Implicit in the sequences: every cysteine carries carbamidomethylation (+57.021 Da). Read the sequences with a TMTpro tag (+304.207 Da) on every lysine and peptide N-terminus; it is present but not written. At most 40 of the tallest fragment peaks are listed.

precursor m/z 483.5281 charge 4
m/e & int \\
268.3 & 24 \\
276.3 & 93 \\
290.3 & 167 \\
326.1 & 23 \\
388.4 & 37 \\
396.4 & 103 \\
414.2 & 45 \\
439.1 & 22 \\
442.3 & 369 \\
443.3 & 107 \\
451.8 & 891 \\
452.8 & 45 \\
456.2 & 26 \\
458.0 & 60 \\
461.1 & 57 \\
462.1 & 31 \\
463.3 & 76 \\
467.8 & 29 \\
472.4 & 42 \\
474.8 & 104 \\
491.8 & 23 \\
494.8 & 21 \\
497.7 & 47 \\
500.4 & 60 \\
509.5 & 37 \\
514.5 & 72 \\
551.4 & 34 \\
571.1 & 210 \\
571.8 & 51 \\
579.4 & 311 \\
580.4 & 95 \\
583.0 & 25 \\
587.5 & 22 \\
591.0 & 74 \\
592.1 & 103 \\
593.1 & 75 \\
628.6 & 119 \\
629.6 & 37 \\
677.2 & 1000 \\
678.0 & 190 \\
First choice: HHPDLIFCRK [99%]
Bonds covered: 6 of 9
Species: Homo sapiens
Stretches of unproven order: I6-F7, C8-K10
Explained peaks: 290.3 b2^2+; 396.4 b4^2+; 414.2 a1; 442.3 b1; 443.3 b1 13C; 451.8 y8^3+; 514.5 y5^2+; 551.4 a2; 571.1 y6^2+; 579.4 b2; 580.4 b2 13C; 583.0 b7^2+; 628.6 y7^2+; 677.2 y8^2+

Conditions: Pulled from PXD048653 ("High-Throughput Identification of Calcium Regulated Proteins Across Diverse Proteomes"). The sample was sourced from Homo sapiens. Proteome integral solubility alteration (PISA) thermal stability assays were used to find proteins whose thermostability changes with calcium, across human cell lysate, yeast lysate and mouse mitochondria. In these runs, HEK293T lysates treated with EGTA, calcium, magnesium or calcium plus magnesium were heated over a 42-62 °C gradient, and the soluble fractions were TMTpro-multiplexed and fractionated. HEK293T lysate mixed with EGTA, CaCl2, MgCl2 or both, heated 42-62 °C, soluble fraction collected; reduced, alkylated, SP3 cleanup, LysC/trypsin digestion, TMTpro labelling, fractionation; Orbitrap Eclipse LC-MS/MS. The proteins underwent trypsin digestion. Instrument and fragmentation method: Orbitrap Eclipse, CID. Fragments were measured at unit resolution, so match them within 0.5 m/z.